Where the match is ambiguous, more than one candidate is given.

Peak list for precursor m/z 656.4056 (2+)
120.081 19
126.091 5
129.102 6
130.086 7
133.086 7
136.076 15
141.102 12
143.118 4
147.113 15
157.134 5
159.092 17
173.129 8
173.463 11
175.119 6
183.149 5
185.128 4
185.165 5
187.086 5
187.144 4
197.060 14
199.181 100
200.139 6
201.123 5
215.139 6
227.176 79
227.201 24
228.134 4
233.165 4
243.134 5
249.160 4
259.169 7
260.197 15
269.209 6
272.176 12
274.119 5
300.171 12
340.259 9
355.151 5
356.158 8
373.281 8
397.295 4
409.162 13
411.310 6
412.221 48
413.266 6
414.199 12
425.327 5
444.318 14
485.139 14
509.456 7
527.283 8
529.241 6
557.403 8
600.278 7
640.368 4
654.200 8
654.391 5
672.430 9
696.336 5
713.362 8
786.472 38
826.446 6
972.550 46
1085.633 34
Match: LLLWNDIAIIK
P(correct): 99%
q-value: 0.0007
Interpreted peaks:
  129.102 y1-H2O+
  130.086 y1-NH3+
  147.113 y1+
  157.134 internal IA-CO
  159.092 imm(W)
  185.128 internal IA
  199.181 a2+
  227.176 b2+
  260.197 y2+
  272.176 internal LW-CO
  300.171 internal LW
  340.259 b3+
  373.281 y3+
  414.199 internal NDIA
  444.318 y4+
  529.241 internal LWND
  557.403 y5+
  672.430 y6+
  786.472 y7+
  972.550 y8+
  1085.633 y9+

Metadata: Experimental condition: organism: mouse gut microbiome with Escherichia coli spike-in; material: feces peptides spiked with E. coli peptides; treatment: 13C-labeled E. coli peptide spike-in; dose: 2 atom% 13C. Digestion was done with trypsin. Tandem mass spectra were obtained on Orbitrap Fusion by means of HCD fragmentation.